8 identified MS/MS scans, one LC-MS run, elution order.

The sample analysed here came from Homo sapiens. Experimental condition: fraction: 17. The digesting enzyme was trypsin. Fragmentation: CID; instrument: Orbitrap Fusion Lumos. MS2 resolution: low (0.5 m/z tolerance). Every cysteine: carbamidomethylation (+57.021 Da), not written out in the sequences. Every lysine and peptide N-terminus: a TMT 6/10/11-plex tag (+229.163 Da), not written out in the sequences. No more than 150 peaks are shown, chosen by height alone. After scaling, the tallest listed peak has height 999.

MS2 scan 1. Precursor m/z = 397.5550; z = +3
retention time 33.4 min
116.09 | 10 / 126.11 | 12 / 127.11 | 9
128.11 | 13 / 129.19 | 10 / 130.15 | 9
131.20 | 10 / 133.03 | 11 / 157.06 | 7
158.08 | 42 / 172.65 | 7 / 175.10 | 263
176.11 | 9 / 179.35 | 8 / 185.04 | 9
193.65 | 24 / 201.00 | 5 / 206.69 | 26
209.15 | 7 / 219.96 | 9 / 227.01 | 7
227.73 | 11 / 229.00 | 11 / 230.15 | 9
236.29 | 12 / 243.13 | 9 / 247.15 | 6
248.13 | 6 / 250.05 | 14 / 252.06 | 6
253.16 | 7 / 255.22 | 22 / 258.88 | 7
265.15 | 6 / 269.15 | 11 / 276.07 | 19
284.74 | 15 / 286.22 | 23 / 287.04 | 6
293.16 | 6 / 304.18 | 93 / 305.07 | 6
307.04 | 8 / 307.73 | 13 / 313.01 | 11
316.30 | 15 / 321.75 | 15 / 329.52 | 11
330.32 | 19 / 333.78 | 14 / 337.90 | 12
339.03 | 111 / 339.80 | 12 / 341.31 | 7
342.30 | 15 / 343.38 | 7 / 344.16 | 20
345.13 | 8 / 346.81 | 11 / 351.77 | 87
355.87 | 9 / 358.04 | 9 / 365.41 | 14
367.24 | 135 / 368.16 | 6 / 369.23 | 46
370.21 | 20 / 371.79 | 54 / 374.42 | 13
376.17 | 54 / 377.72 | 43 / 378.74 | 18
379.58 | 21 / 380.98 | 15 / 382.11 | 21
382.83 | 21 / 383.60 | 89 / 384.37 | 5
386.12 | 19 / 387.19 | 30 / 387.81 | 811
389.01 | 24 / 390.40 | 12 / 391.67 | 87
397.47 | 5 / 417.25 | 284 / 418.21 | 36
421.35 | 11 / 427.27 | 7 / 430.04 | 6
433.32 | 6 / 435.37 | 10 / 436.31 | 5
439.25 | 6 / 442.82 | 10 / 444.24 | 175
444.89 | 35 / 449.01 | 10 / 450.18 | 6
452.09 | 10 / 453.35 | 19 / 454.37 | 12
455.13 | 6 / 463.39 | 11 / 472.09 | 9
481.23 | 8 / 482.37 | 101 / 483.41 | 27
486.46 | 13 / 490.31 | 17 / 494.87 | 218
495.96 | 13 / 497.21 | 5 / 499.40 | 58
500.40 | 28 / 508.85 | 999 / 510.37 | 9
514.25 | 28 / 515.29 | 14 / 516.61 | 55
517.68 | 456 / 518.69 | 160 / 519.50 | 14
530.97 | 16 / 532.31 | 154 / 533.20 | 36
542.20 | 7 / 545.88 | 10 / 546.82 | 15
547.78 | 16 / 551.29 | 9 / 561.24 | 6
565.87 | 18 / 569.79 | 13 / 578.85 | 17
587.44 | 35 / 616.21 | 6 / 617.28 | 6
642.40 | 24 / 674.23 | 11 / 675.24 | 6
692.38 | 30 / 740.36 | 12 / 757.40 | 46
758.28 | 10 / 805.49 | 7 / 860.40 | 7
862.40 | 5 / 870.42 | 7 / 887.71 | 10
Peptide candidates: {"RLCDLER": "firm, 99%"}
Peak annotations: y1-NH3 at 158.08, y1 at 175.10, b1++ at 193.65, y2-H2O at 286.22, y2 at 304.18, b4++ at 387.81, prec-H2O+++ at 391.67, y3 at 417.25, y3 M+1 at 418.21, b5++ at 444.24, b2-NH3 at 482.37, b2-NH3 M+1 at 483.41, b2 at 499.40, b6++ at 508.85, y4-H2O at 514.25, y4 at 532.31, y4 M+1 at 533.20, b3-NH3 at 642.40, y5 at 692.38, b4-NH3 at 757.40, b4-NH3 M+1 at 758.28

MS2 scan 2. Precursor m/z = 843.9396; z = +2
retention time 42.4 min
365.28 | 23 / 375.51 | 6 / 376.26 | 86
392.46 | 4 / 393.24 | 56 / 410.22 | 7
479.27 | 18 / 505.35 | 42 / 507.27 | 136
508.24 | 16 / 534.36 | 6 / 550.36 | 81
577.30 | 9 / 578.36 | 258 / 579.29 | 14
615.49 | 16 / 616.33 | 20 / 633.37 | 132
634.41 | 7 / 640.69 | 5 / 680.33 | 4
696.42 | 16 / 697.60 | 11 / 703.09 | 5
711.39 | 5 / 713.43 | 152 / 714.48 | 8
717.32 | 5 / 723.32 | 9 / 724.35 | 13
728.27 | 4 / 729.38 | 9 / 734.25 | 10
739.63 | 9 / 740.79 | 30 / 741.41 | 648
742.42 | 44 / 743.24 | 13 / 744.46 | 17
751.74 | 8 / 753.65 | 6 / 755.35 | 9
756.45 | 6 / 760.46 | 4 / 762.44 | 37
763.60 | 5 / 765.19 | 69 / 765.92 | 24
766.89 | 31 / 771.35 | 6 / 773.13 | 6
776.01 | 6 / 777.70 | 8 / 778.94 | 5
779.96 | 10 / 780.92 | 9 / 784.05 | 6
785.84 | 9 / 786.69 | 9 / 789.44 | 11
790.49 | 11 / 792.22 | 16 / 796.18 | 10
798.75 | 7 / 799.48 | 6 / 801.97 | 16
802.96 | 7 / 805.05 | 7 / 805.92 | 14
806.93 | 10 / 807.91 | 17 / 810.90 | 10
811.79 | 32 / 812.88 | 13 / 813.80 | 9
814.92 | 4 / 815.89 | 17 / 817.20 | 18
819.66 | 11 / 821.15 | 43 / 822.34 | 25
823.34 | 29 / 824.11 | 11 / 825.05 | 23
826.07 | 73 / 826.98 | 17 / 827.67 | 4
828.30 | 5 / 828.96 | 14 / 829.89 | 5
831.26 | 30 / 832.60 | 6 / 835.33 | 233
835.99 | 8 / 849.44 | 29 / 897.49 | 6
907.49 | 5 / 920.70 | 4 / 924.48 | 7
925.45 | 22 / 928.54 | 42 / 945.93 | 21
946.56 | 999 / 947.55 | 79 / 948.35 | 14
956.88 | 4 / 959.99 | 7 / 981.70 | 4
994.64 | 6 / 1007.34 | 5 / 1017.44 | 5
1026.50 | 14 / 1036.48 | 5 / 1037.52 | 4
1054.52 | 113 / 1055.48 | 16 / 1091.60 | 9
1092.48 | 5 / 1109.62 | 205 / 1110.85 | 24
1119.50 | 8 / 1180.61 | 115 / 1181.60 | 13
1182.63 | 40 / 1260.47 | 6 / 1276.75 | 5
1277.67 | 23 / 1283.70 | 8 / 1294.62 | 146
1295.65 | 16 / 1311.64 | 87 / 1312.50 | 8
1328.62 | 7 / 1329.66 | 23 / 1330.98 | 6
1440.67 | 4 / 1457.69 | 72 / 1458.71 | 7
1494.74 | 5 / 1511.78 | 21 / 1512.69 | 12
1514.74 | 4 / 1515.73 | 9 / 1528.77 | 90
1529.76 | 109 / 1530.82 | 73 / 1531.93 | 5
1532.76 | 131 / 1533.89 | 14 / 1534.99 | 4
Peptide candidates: {"YNAYPSEQEK": "firm, 99%"}
Peak annotations: a1 at 365.28, y1 at 376.26, b1 at 393.24, y2 at 505.35, b2 at 507.27, b2 M+1 at 508.24, a3 at 550.36, b3 at 578.36, b3 M+1 at 579.29, y3-NH3 at 616.33, y3 at 633.37, y3 M+1 at 634.41, a4 at 713.43, b4 at 741.41, b4 M+1 at 742.42, y4 at 762.44, y4 M+1 at 763.60, y5 at 849.44, b6 at 925.45, y6-H2O at 928.54, y6 at 946.56, y6 M+1 at 947.55, b7 at 1054.52, b7 M+1 at 1055.48, y7 at 1109.62, y8 at 1180.61, y8 M+1 at 1181.60, b8 at 1182.63, y9-NH3 at 1277.67, y9 at 1294.62, y9 M+1 at 1295.65, b9 at 1311.64, b9 M+1 at 1312.50

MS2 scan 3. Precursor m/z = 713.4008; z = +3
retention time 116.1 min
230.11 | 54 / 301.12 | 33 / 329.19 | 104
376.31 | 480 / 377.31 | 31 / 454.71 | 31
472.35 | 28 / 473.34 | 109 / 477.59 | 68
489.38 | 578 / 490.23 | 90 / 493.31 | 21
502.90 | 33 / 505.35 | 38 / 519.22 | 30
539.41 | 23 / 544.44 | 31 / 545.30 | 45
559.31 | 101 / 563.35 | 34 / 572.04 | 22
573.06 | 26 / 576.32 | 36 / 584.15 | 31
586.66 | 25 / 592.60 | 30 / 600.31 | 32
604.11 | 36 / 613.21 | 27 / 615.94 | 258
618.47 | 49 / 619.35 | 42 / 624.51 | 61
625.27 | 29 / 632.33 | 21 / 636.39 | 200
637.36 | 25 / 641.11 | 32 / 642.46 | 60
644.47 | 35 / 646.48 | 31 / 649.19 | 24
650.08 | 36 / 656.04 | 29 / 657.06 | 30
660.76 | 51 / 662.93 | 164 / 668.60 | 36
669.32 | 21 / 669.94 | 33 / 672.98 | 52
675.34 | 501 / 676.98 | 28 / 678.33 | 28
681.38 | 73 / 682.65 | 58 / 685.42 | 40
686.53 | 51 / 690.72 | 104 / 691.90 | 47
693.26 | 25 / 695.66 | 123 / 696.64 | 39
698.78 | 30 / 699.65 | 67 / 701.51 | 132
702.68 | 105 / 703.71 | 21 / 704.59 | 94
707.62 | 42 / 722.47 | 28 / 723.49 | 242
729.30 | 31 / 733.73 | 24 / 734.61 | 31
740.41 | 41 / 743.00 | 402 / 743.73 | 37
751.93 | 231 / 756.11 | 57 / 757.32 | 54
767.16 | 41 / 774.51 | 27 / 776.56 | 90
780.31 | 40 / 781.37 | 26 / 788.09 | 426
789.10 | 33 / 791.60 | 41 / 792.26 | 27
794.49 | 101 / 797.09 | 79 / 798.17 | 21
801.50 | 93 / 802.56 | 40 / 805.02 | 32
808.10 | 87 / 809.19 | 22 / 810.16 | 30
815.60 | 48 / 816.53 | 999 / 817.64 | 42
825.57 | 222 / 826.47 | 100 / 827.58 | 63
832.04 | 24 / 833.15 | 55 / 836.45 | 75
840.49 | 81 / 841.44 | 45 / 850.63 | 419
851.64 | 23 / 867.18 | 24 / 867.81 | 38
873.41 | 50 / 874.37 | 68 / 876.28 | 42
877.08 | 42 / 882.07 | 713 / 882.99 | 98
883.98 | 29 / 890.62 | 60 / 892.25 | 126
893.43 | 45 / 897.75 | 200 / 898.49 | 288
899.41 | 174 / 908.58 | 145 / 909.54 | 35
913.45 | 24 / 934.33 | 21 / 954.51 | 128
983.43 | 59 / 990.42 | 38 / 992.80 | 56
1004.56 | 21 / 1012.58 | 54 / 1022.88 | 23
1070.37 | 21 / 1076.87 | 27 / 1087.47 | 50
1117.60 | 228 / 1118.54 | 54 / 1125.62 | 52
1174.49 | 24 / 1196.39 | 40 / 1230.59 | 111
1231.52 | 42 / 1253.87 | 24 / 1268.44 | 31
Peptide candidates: {"VPLGDEGGYINASFIK": "firm, 99%"}
Peak annotations: b1 at 329.19, y1 at 376.31, y1 M+1 at 377.31, y2 at 489.38, y2 M+1 at 490.23, b3 at 539.41, b9++ at 559.31, b10++ at 615.94, y3 at 636.39, y3 M+1 at 637.36, y4 at 723.49, b13-H2O++ at 743.00, b13++ at 751.93, y5-H2O at 776.56, y5 at 794.49, b14-H2O++ at 816.53, b14++ at 825.57, b6 at 840.49, b6 M+1 at 841.44, b15++ at 882.07, y6 at 908.58, y6 M+1 at 909.54, b8 at 954.51, b9 at 1117.60, b9 M+1 at 1118.54, b10 at 1230.59, b10 M+1 at 1231.52

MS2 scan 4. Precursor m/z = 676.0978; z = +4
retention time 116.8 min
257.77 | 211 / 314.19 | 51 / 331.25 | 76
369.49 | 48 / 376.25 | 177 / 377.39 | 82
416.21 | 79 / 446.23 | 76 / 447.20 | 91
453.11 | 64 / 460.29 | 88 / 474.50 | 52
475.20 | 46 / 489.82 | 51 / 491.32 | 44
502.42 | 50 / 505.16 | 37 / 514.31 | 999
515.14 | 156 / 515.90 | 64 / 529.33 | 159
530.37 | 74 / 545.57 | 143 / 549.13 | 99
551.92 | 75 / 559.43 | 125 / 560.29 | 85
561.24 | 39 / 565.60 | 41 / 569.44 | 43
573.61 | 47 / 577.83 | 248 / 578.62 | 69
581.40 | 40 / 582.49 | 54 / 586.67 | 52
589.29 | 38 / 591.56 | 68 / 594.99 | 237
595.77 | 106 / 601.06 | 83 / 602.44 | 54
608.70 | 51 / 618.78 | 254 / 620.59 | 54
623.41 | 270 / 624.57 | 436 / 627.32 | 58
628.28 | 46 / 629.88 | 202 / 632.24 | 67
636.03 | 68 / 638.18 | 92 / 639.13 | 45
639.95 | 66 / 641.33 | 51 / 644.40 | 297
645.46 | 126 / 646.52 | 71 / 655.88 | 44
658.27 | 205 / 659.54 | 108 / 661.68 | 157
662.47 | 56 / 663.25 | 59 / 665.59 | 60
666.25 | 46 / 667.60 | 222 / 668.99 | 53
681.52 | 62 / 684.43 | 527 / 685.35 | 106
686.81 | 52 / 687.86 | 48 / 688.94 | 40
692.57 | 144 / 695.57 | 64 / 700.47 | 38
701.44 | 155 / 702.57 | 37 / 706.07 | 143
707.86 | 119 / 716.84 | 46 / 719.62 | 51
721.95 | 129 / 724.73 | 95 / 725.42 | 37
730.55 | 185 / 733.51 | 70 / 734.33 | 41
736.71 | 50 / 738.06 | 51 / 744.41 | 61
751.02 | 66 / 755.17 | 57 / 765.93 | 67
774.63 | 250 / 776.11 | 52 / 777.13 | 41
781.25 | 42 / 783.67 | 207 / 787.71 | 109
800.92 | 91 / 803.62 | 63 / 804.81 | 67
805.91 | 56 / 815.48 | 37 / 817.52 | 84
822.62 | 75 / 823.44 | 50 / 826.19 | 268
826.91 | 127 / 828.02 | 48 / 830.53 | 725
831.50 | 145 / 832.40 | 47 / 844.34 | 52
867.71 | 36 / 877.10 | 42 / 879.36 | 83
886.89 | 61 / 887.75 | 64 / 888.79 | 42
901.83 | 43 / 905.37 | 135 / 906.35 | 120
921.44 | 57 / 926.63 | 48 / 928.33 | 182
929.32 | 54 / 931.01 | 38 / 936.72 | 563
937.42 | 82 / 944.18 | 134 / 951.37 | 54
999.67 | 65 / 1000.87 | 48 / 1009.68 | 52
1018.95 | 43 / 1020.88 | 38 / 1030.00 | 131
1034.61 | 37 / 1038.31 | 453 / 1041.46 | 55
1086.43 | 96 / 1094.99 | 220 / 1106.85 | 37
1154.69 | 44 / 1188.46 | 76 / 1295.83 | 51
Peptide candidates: {"FPAVGEPNIQQYAQNMGLPQNR": "firm, 99%"}
Peak annotations: y4++ at 257.77, y4 at 514.31, y4 M+1 at 515.14, y9++ at 529.33, y5 at 627.32, b4 at 644.40, b4 M+1 at 645.46, y6 at 684.43, y6 M+1 at 685.35, b5 at 701.44, b5 M+1 at 702.57, b11++ at 706.07, y13++ at 774.63, b12++ at 787.71, y7 at 815.48, b6 at 830.53, b6 M+1 at 831.50, y16++ at 936.72, b15++ at 944.18, b17++ at 1038.31, b18++ at 1094.99, b9 at 1154.69

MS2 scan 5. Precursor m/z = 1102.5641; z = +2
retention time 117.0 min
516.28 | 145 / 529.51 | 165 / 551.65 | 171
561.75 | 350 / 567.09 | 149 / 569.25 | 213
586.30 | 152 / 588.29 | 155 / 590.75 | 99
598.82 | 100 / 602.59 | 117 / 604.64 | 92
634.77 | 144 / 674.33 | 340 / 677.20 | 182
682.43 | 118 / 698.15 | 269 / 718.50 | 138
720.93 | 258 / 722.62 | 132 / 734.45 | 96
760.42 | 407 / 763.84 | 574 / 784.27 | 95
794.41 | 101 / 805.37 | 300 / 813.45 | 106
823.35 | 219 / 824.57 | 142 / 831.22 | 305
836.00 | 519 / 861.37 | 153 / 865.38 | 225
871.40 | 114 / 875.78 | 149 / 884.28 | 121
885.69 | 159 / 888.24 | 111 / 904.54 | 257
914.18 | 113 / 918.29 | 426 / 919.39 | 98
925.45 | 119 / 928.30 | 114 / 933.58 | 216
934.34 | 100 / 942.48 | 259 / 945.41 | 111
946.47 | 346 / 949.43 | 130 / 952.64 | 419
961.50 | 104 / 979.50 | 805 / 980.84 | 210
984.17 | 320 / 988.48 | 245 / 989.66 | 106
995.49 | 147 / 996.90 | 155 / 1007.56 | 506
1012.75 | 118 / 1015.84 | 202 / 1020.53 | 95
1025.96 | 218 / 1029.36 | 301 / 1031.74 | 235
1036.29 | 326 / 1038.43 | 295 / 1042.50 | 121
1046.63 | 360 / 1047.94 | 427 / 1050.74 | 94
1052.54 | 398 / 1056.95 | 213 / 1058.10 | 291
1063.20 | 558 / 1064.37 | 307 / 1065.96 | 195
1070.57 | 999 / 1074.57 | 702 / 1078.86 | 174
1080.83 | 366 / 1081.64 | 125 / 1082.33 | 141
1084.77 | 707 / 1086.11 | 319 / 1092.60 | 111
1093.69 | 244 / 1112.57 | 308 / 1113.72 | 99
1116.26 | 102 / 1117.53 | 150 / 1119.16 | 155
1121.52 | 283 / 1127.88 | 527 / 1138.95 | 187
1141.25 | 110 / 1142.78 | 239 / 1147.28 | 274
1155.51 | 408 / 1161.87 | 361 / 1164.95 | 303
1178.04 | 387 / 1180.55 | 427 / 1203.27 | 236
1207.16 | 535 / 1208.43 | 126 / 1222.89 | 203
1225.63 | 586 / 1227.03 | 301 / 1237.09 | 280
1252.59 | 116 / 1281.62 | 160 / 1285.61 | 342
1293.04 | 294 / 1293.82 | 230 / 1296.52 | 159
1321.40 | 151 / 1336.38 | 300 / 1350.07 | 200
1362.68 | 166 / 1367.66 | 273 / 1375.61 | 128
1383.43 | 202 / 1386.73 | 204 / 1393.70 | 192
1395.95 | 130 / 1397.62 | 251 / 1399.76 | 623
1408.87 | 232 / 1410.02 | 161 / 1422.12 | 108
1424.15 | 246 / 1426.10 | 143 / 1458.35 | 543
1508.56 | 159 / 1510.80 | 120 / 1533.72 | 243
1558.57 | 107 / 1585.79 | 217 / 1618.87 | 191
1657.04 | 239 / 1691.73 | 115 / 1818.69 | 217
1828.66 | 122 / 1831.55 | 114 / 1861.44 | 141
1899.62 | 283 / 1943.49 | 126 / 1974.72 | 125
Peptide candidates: {"NGFEQFCINFVNEK": "good, 90%"}
Peak annotations: b4 at 677.20, y4 at 718.50, b5 at 805.37, y5 at 865.38, b6 at 952.64, y6 at 979.50, y7 at 1092.60, prec-H2O++ at 1093.69, b7 at 1112.57, b7 M+1 at 1113.72, b8 at 1225.63, y8 at 1252.59, y9 at 1399.76, b11 at 1585.79, y11 at 1657.04

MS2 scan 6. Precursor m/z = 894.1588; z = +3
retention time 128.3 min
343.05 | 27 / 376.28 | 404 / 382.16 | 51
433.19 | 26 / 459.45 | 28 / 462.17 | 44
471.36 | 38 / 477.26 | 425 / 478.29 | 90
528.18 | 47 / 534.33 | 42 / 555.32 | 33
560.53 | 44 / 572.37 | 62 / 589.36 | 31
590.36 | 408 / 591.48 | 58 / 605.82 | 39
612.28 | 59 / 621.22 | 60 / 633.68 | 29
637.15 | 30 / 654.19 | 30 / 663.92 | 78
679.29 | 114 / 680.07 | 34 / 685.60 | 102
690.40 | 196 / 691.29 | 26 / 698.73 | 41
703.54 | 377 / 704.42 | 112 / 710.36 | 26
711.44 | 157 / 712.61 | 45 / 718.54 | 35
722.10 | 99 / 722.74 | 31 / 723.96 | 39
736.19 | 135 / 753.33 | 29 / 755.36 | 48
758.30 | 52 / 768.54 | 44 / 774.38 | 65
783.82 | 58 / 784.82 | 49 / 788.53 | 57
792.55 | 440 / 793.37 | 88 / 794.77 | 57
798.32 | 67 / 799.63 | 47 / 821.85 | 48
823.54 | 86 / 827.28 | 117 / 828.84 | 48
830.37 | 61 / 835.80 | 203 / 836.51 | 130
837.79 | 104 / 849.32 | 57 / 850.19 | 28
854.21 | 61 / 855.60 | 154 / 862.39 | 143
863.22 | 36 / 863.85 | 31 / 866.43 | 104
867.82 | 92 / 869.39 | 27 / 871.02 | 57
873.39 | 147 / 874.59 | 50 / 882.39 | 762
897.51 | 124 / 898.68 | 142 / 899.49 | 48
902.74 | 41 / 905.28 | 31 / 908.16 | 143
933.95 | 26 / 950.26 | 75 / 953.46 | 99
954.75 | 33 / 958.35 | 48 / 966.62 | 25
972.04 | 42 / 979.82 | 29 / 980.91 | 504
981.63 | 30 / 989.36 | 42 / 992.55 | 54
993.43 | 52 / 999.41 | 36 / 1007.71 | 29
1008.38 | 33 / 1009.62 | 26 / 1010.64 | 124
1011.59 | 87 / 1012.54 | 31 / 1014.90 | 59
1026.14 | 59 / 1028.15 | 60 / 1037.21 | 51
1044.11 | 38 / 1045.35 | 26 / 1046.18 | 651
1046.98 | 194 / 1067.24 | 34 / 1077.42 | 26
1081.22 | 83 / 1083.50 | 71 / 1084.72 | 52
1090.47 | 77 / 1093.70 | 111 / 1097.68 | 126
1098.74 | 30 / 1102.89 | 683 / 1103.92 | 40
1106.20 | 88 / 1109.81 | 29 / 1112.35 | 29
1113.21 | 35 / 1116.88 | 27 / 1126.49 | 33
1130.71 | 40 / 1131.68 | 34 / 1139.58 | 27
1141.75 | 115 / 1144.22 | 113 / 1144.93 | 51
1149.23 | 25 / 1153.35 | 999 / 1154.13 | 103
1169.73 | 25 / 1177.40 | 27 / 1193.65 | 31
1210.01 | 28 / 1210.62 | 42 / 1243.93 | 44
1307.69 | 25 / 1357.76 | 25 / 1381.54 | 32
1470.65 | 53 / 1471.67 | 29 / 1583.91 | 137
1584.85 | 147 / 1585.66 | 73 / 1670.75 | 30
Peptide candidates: {"LGPDVSVGENCIISGSYILTK": "firm, 99%"}
Peak annotations: y1 at 376.28, y2 at 477.26, y2 M+1 at 478.29, y3 at 590.36, y3 M+1 at 591.48, b11++ at 679.29, y4-H2O at 685.60, y4 at 703.54, y4 M+1 at 704.42, b5 at 711.44, b5 M+1 at 712.61, b12++ at 736.19, b13++ at 792.55, b14++ at 835.80, b15-H2O++ or y13-NH3++ at 855.60, y5 at 866.43, b7 at 897.51, b16++ at 908.16, y6 at 953.46, y7 at 1010.64, y7 M+1 at 1011.59, b18++ at 1046.18, b19-H2O++ at 1093.70, y8 at 1097.68, y8 M+1 at 1098.74, b19++ at 1102.89, b20-H2O++ at 1144.22, b20++ at 1153.35, b11 at 1357.76, b13 at 1583.91, b13 M+1 at 1584.85

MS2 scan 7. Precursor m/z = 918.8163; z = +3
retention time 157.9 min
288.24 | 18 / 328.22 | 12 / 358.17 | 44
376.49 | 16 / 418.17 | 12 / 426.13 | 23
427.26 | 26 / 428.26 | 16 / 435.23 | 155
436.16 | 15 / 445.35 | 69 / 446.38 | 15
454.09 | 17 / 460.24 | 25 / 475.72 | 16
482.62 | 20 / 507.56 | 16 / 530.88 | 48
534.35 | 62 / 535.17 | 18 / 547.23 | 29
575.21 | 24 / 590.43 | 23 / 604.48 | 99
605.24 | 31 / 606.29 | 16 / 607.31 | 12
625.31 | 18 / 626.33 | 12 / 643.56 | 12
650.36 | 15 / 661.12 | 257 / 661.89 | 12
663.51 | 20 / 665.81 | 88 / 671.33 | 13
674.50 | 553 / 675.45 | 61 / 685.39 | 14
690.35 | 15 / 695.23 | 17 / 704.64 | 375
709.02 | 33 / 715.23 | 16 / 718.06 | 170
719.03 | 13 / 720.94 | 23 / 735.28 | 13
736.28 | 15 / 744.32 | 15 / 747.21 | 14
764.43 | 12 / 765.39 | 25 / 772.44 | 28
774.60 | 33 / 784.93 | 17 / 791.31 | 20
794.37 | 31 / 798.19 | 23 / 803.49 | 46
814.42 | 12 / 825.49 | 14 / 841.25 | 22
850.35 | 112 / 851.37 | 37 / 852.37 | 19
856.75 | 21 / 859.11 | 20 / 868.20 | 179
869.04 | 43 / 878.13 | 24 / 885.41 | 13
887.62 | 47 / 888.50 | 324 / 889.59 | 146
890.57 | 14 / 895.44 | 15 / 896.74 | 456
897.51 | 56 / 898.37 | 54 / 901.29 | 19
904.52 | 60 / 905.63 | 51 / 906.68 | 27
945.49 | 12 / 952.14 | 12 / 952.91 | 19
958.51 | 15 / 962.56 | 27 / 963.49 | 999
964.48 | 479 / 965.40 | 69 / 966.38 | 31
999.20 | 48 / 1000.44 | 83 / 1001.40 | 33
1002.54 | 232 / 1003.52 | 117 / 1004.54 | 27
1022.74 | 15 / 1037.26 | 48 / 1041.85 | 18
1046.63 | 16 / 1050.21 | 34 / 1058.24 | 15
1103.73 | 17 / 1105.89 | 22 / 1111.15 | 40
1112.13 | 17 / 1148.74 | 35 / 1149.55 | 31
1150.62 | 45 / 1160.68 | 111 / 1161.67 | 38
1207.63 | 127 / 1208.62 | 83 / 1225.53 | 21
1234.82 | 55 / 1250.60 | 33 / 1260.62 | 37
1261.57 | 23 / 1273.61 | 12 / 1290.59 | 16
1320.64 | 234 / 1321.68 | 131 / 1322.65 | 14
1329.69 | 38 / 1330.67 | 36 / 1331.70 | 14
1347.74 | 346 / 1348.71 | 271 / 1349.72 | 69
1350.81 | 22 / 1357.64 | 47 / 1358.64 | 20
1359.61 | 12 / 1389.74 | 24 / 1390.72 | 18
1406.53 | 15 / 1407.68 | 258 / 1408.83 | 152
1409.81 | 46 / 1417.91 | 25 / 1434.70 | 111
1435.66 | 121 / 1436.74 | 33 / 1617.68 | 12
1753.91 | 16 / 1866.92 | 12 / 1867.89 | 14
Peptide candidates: {"NYVEDIPFLSPTFNPQEVFIR": "firm, 99%"}
Peak annotations: y3 at 435.23, y3 M+1 at 436.16, y4 at 534.35, y4 M+1 at 535.17, b8++ at 604.48, b9++ at 661.12, y11-NH3++ or y11-H2O++ at 665.81, y11++ at 674.50, b10++ at 704.64, y12++ at 718.06, y13-H2O++ at 765.39, y13++ at 774.60, y6 at 791.31, b12-H2O++ at 794.37, b12++ at 803.49, b5 at 850.35, b5 M+1 at 851.37, b13-H2O++ at 868.20, y7 at 888.50, y7 M+1 at 889.59, y15++ at 896.74, b6 at 963.49, b6 M+1 at 964.48, y8 at 1002.54, y8 M+1 at 1003.52, b17++ at 1111.15, b18++ at 1160.68, b8 at 1207.63, b8 M+1 at 1208.62, y10 at 1250.60, b9 at 1320.64, b9 M+1 at 1321.68, y11-H2O at 1329.69, y11 at 1347.74, y11 M+1 at 1348.71, b10-H2O at 1389.74, b10 at 1407.68, b10 M+1 at 1408.83, y12 at 1434.70, y12 M+1 at 1435.66

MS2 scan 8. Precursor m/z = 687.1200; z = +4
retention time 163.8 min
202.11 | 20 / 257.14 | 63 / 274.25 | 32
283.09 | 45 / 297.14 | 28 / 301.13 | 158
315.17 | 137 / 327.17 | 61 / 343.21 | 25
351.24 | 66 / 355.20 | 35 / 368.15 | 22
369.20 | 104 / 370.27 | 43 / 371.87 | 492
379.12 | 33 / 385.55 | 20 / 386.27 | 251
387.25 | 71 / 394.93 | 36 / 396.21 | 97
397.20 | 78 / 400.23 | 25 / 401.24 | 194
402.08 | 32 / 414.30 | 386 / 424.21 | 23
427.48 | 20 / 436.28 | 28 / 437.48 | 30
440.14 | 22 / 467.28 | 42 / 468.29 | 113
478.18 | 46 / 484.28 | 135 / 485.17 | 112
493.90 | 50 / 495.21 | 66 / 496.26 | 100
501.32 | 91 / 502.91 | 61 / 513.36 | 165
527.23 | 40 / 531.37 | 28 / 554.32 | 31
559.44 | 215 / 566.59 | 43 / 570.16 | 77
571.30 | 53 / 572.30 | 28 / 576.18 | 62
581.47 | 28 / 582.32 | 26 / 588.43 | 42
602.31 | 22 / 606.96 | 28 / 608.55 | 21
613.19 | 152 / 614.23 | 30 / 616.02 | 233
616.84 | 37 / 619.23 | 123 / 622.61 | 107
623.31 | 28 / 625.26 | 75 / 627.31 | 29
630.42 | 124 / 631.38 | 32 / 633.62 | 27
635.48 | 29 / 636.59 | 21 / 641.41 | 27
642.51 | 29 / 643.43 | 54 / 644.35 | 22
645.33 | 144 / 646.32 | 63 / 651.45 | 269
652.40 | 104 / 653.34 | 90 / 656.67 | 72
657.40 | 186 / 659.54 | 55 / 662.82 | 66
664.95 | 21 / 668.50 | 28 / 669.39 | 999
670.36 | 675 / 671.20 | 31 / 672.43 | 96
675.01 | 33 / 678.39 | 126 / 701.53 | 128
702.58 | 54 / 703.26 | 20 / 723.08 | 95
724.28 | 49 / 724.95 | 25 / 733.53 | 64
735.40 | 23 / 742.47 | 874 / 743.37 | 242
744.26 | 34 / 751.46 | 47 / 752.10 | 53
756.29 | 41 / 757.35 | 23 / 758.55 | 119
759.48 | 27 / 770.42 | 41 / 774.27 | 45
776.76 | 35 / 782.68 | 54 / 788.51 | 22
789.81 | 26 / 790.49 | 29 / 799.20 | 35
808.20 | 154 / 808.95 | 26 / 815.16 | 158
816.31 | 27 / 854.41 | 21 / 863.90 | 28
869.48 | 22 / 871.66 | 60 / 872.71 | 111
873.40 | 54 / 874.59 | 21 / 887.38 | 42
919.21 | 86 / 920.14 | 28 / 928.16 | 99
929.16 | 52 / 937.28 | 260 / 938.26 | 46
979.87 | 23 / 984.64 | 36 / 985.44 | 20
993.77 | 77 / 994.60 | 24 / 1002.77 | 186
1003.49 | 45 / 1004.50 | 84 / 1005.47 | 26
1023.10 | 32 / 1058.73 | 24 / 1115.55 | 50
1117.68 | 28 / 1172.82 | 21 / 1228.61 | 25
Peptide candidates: {"LSTVASTDILATVLEEMPPFPER": "firm, 99%"}
Peak annotations: b1 at 343.21, y6++ at 371.87, y3 at 401.24, y3 M+1 at 402.08, b3-H2O at 513.36, b3 at 531.37, b10++ at 616.02, b4 at 630.42, b4 M+1 at 631.38, y5 at 645.33, y5 M+1 at 646.32, b11++ at 651.45, y11++ at 672.43, b5 at 701.53, b5 M+1 at 702.58, y12++ at 723.08, y6 at 742.47, y6 M+1 at 743.37, y13++ at 758.55, b6 at 788.51, b14++ at 808.20, y14++ at 815.16, b15++ at 872.71, y7 at 873.40, y7 M+1 at 874.59, b16-H2O++ at 928.16, b16++ at 937.28, b17++ at 1002.77, b8 at 1004.50, b8 M+1 at 1005.47, b9 at 1117.68